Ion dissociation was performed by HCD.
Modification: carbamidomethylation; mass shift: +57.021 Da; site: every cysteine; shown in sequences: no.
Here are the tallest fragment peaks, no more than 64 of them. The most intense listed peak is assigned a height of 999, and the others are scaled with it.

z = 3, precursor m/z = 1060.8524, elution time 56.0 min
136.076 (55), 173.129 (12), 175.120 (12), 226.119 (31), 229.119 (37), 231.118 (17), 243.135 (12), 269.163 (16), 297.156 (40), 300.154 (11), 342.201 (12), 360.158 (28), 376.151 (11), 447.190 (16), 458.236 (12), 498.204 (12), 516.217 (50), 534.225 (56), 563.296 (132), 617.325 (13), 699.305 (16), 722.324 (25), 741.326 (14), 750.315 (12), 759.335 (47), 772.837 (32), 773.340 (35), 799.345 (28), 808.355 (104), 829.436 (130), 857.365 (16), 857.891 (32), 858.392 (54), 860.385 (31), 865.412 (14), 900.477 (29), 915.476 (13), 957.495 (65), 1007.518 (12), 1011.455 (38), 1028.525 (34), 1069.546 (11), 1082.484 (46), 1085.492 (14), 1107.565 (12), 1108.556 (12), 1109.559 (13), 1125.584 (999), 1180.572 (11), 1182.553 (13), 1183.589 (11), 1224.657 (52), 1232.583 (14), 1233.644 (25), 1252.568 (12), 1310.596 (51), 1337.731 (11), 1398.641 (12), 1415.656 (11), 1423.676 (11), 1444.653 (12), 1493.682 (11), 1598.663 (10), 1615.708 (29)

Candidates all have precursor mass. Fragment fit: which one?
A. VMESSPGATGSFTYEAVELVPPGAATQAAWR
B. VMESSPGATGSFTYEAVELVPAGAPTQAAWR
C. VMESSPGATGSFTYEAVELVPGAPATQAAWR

Answer: B
The counts of b and y ions that match are 14 for A, 17 for B and 15 for C.

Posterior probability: 99%
Peaks accounted for:
  136.076 Imm-Y
  175.120 y1
  226.119 int. PGA
  229.119 int. VE
  231.118 b2
  243.135 int. EL
  297.156 int. PAGA
  300.154 int. EAV
  342.201 int. VEL
  360.158 b3
  447.190 b4
  516.217 b5-H2O
  534.225 b5
  563.296 y11++
  741.326 b8-H2O
  759.335 b8
  829.436 y7
  860.385 b9
  900.477 y8
  957.495 y9
  1028.525 y10
  1107.565 y11-H2O
  1108.556 y11-NH3
  1109.559 y11-NH3 isotope
  1125.584 y11
  1224.657 y12
  1252.568 b13
  1337.731 y13
  1615.708 b16